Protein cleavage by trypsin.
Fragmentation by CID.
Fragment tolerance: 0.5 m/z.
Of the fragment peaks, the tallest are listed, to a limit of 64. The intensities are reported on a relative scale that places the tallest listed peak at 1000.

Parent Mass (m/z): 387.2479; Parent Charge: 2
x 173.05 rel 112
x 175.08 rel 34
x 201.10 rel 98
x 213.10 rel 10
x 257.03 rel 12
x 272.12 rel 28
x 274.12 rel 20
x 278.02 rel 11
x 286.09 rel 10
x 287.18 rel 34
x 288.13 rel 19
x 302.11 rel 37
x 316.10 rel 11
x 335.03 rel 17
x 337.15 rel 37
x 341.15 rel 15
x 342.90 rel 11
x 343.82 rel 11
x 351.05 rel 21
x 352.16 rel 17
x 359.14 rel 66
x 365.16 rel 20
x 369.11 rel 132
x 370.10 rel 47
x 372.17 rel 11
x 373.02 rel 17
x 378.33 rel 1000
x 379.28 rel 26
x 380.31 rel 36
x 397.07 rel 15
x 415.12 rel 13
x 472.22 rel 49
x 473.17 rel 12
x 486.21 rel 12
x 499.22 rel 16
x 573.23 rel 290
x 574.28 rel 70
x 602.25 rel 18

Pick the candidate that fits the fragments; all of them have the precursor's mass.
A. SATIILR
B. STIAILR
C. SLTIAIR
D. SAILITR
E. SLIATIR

Choice C (SLTIAIR).

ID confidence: 95%
Could also be: SLTLLAR (confidence 5%)
Peak annotations (best match):
175.08 → y1
359.14 → y3
472.22 → y4
573.23 → y5
287.18 → y5++
201.10 → b2
302.11 → b3
173.05 → a2
378.33 → precursor-H2O++
473.17 → y4 isotope
574.28 → y5 isotope